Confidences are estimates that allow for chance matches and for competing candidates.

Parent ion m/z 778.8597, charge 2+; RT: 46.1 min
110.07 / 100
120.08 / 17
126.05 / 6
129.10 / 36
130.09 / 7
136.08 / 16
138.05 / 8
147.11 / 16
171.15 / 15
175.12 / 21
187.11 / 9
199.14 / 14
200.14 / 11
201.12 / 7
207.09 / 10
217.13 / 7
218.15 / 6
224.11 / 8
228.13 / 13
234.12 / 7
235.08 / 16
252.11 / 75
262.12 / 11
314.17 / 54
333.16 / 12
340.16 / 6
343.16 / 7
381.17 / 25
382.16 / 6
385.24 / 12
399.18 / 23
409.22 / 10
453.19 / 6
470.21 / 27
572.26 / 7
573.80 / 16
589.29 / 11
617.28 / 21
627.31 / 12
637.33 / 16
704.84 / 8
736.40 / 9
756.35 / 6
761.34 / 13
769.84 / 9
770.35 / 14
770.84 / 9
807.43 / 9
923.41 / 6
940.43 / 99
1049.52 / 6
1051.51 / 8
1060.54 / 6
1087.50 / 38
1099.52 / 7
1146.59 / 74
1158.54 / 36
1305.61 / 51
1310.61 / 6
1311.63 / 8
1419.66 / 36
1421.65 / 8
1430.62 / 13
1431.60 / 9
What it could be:
* HNFAFPSEYTTSR (0.99)
Modified residues: none; Calculated mass: 1555.7056 Da; Cleavages seen: 8 of 12; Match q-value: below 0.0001; Order not fixed by the main ion series: P6-S7, Y9-S12
Peaks accounted for:
110.07 / 100 [imm H]
120.08 / 17 [imm F]
126.05 / 6 [?]
129.10 / 36 [?]
130.09 / 7 [?]
136.08 / 16 [imm Y]
138.05 / 8 [?]
147.11 / 16 [?]
171.15 / 15 [?]
175.12 / 21 [y1]
187.11 / 9 [?]
199.14 / 14 [?]
200.14 / 11 [?]
201.12 / 7 [?]
207.09 / 10 [?]
217.13 / 7 [?]
218.15 / 6 [?]
224.11 / 8 [a2]
228.13 / 13 [?]
234.12 / 7 [int NF-CO]
235.08 / 16 [b2-NH3]
252.11 / 75 [b2]
262.12 / 11 [int NF]
314.17 / 54 [?]
333.16 / 12 [int NFA]
340.16 / 6 [?]
343.16 / 7 [?]
381.17 / 25 [b3-H2O]
382.16 / 6 [?]
385.24 / 12 [?]
399.18 / 23 [b3]
409.22 / 10 [?]
453.19 / 6 [b4-NH3]
470.21 / 27 [b4]
572.26 / 7 [?]
573.80 / 16 [?]
589.29 / 11 [a5]
617.28 / 21 [b5]
627.31 / 12 [y5]
637.33 / 16 [?]
704.84 / 8 [?]
736.40 / 9 [?]
756.35 / 6 [y6]
761.34 / 13 [?]
769.84 / 9 [?]
770.35 / 14 [prec-NH3(2+)]
770.84 / 9 [?]
807.43 / 9 [?]
923.41 / 6 [y8-NH3]
940.43 / 99 [y8]
1049.52 / 6 [?]
1051.51 / 8 [?]
1060.54 / 6 [?]
1087.50 / 38 [y9]
1099.52 / 7 [?]
1146.59 / 74 [?]
1158.54 / 36 [y10]
1305.61 / 51 [y11]
1310.61 / 6 [?]
1311.63 / 8 [?]
1419.66 / 36 [y12]
1421.65 / 8 [?]
1430.62 / 13 [?]
1431.60 / 9 [?]

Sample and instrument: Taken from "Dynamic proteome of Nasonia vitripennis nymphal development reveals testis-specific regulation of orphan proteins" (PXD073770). Sample: Nasonia vitripennis. Tissues crushed in liquid nitrogen, lysed in PBS with 0.1% SDS and protease inhibitors; 15 µg short-run SDS-PAGE, single band in-gel reduced, alkylated, trypsin-digested; label-free nanoLC-MS/MS on Q Exactive HF. Protease used: trypsin. Data acquired on Q Exactive HF.